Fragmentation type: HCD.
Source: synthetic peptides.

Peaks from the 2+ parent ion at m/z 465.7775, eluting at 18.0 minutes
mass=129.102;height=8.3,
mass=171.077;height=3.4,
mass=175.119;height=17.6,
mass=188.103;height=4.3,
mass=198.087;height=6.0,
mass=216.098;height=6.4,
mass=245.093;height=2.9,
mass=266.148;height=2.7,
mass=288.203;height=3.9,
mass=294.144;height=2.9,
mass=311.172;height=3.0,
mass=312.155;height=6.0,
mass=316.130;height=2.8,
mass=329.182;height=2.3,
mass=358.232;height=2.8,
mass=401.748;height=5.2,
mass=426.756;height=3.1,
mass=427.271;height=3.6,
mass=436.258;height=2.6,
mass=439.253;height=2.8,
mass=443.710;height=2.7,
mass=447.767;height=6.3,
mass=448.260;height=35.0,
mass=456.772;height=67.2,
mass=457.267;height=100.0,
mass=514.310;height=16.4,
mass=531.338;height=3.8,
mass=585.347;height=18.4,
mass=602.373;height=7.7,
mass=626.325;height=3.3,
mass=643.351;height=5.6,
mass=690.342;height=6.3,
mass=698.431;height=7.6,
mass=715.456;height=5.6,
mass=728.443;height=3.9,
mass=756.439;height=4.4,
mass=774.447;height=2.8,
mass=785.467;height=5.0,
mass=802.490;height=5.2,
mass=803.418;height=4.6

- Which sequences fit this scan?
  QSLASRIR
Confidence: almost certain

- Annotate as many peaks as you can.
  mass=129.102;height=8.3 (?),
mass=171.077;height=3.4 (?),
mass=175.119;height=17.6 (y1),
mass=188.103;height=4.3 (a2),
mass=198.087;height=6.0 (b2-H2O),
mass=216.098;height=6.4 (b2),
mass=245.093;height=2.9 (?),
mass=266.148;height=2.7 (?),
mass=288.203;height=3.9 (y2),
mass=294.144;height=2.9 (?),
mass=311.172;height=3.0 (b3-H2O),
mass=312.155;height=6.0 (b3-NH3),
mass=316.130;height=2.8 (?),
mass=329.182;height=2.3 (b3),
mass=358.232;height=2.8 (y6++),
mass=401.748;height=5.2 (y7++),
mass=426.756;height=3.1 (?),
mass=427.271;height=3.6 (?),
mass=436.258;height=2.6 (?),
mass=439.253;height=2.8 (?),
mass=443.710;height=2.7 (?),
mass=447.767;height=6.3 (?),
mass=448.260;height=35.0 (?),
mass=456.772;height=67.2 (prec-H2O++),
mass=457.267;height=100.0 (prec-NH3++),
mass=514.310;height=16.4 (y4-NH3),
mass=531.338;height=3.8 (y4),
mass=585.347;height=18.4 (y5-NH3),
mass=602.373;height=7.7 (y5),
mass=626.325;height=3.3 (b6-NH3),
mass=643.351;height=5.6 (b6),
mass=690.342;height=6.3 (?),
mass=698.431;height=7.6 (y6-NH3),
mass=715.456;height=5.6 (y6),
mass=728.443;height=3.9 (a7),
mass=756.439;height=4.4 (b7),
mass=774.447;height=2.8 (?),
mass=785.467;height=5.0 (y7-NH3),
mass=802.490;height=5.2 (y7),
mass=803.418;height=4.6 (?)

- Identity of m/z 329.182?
  For m/z 329.182, the assignment is b3: the first 3 residues (QSL), charge 1+.

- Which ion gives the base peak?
  m/z: 457.267 | Ion: prec-NH3++ | Description: the whole peptide after loss of ammonia

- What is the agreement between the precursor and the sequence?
  A theoretical m/z of 465.7776 puts the error at -0.2 ppm.